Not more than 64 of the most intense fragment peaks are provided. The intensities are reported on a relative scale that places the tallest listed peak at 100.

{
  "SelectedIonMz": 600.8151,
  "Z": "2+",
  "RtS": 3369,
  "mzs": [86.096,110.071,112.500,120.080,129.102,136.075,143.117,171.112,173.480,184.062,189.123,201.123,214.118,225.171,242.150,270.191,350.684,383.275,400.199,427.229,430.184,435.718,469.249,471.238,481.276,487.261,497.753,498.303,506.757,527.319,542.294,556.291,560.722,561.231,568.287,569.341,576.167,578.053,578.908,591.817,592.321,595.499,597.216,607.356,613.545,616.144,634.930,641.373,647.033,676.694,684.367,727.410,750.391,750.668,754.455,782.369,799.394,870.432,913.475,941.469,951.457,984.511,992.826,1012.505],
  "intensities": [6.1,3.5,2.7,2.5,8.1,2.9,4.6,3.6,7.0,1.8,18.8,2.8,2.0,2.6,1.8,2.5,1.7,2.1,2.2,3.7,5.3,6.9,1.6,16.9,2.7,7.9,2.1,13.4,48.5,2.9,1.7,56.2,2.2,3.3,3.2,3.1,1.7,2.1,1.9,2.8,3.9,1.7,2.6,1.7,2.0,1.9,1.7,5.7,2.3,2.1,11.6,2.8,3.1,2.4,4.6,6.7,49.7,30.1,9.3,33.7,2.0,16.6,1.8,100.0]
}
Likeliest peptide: RLLDADDAAAVA (0.99)
Mods: none; Formula: C50H85N15O19; Monoisotopic mass: 1199.6146 Da; Mass error: +0.9 ppm; Intensity explained: 78%; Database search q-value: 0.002; Protein match: Tribbles homolog 1 (TRIB1, Q96RU8); Residues: 33-44; Species: Homo sapiens; Residues the ladder does not order: R1-L2
Peaks accounted for:
y2 +VA	189.123
b2 +RL	270.191
b3 +L	383.275
b4 +D	498.303
b5 +A	569.341
b6 +D	684.367
b7 +D	799.394
b7^2+	400.199
b8 +A	870.432
b8^2+	435.718
b9 +A	941.469
b9^2+	471.238
b10 +A	1012.505
b10^2+	506.757
b11^2+ +V	556.291
y2-18	171.112
y3-18	242.150
b4-17	481.276
b7-17	782.369
b10-18^2+	497.753
a9	913.475
a10	984.511
int. AAA	214.118
immonium L/I	86.096

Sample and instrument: The sample was sourced from Homo sapiens. A protease was not used on the sample before the peptides were measured. The mass spectrometer used was Orbitrap Fusion, with HCD as the fragmentation method.